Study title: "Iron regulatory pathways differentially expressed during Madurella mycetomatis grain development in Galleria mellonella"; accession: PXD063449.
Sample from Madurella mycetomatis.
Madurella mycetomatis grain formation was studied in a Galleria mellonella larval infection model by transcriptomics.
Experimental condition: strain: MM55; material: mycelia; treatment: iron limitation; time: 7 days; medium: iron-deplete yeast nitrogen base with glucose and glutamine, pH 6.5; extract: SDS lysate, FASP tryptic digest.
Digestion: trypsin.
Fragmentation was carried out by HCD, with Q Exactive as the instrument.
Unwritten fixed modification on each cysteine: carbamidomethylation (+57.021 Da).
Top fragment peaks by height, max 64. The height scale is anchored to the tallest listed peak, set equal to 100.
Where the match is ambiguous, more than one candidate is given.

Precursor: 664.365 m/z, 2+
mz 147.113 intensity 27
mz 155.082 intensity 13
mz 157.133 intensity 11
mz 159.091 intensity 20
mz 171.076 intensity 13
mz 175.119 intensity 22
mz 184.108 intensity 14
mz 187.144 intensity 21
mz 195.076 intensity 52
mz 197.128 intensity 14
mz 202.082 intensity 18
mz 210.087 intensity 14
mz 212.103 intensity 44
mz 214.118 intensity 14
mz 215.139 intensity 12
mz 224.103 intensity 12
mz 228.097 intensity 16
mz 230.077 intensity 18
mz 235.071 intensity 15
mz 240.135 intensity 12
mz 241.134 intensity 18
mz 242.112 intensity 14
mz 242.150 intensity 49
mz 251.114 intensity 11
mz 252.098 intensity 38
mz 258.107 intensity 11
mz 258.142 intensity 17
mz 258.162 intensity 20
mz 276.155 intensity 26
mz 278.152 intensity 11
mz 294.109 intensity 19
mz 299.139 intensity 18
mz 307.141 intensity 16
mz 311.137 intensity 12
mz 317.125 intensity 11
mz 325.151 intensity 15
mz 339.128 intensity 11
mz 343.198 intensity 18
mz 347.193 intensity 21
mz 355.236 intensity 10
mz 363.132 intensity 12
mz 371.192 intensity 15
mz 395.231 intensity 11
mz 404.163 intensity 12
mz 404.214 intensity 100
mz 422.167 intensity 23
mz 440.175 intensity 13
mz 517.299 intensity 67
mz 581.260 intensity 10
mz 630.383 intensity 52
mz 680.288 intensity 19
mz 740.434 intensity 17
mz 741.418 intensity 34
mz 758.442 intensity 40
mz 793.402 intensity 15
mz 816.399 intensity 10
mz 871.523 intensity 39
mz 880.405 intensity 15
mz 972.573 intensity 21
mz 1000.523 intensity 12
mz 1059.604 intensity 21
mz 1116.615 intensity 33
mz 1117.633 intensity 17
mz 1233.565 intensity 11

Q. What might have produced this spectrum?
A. NPGSTIQILGAEK [near certain]

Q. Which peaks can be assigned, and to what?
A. 147.113 = y(1); 155.082 = internal PG; 184.108 = a(2); 187.144 = internal TI-CO; 195.076 = b(2)-NH3; 197.128 = internal TI-H2O; 212.103 = b(2); 215.139 = internal TI; 224.103 = internal PGS-H2O; 242.112 = internal PGS; 242.150 = internal IQ; 251.114 = b(3)-H2O; 252.098 = b(3)-NH3; 258.107 = internal GAE; 258.142 = y(2)-H2O; 276.155 = y(2); 339.128 = b(4)-NH3; 343.198 = internal TIQ; 347.193 = y(3); 355.236 = internal IQI; 371.192 = internal LGAE; 404.214 = y(4); 440.175 = b(5)-NH3; 517.299 = y(5); 630.383 = y(6); 740.434 = y(7)-H2O; 741.418 = y(7)-NH3; 758.442 = y(7); 871.523 = y(8); 972.573 = y(9); 1059.604 = y(10)

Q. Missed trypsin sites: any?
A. None.

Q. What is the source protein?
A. Nucleolar protein 58 (MMYC01_210313, A0A175VP80), residues 258 to 270.